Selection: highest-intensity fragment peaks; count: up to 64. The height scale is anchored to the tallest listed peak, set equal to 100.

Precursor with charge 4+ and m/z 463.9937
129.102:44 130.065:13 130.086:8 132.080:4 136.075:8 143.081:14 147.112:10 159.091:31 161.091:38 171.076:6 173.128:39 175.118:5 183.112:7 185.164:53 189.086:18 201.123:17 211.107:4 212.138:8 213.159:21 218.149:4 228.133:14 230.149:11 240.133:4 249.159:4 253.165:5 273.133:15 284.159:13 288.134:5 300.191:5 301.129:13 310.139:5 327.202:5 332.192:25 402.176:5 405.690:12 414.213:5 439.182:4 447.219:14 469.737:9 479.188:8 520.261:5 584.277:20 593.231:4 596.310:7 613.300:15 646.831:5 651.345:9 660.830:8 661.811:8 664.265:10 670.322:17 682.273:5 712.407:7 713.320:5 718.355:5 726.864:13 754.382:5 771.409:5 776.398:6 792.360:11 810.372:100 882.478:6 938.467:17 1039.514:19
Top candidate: TSLVLNWTKPEHDGGAK [almost certain]
Mass error: -1.2 ppm
Matched intensity: 78%
Bonds covered: 14 of 16
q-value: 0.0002
Protein match: Titin (Ttn, A2ASS6)
Residues: 15787-15803
Protein's organism: Mus musculus
Order not shown by the fragments: T1-S2
What each peak is: 147.11: y1; 218.15: y2; 332.19: y4; 447.22: y5; 584.28: y6; 713.32: y7; 810.37: y8; 405.69: y8++; 938.47: y9; 469.74: y9++; 1039.51: y10; 520.26: y10++; 613.30: y11++; 670.32: y12++; 726.86: y13++; 776.40: y14++; 189.09: b2; 129.10: y1-H2O; 130.09: y1-NH3; 201.12: y2-NH3; 792.36: y8-H2O; 661.81: y12-NH3++; 718.36: y13-NH3++; 171.08: b2-H2O; 284.16: b3-H2O; 161.09: a2; 185.16: int. LV-CO; 212.14: int. TK-H2O; 213.16: int. LV; 228.13: int. LN; 230.15: int. TK; 273.13: int. NW-CO; 288.13: int. WT; 300.19: int. SLV; 301.13: int. NW; 327.20: int. VLN; 402.18: int. NWT; 414.21: int. LNW; 479.19: int. PEHD; 593.23: int. PEHDGG; 159.09: immonium W

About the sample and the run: Derived from Mus musculus. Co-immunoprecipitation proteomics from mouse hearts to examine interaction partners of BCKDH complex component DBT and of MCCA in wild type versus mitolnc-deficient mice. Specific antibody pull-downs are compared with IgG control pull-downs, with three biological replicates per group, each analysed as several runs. Conditions of this sample: genotype: wild type; treatment: anti-MCCA antibody pull-down. Proteins were proteolysed with trypsin. Fragmentation by HCD; spectra measured on Q Exactive.